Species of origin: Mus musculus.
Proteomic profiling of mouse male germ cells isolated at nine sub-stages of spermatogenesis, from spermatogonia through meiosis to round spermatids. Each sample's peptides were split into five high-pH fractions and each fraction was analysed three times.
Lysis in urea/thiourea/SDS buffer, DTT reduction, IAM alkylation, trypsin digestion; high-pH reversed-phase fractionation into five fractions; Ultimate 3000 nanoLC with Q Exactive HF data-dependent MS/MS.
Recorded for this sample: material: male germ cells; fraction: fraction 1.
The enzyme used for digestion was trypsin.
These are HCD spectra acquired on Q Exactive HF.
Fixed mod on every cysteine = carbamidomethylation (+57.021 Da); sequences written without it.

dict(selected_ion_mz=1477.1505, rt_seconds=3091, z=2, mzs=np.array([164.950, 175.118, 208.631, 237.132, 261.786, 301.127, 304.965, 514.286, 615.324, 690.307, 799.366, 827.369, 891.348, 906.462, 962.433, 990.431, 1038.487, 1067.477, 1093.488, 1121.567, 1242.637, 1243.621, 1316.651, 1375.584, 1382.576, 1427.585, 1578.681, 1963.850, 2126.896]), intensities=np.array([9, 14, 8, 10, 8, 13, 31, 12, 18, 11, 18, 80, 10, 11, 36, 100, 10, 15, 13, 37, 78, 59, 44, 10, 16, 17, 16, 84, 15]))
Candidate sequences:
1. MVSSEGVHYPSSNPVSSDEFSDTHVMK	good
Formula: C125H189N33O46S2; Calculated monoisotopic mass: 2952.2906 Da; Mass error: -1.4 ppm; Measured neutral mass: 2952.286 Da
Explained peaks:
237.132  int VH
301.127  int HY
615.324  y5
690.307  b7
799.366  y7-H2O
827.369  b8
962.433  a9
990.431  b9
1093.488  y9
1375.584  b13
1382.576  y12
1963.850  y18
2126.896  y19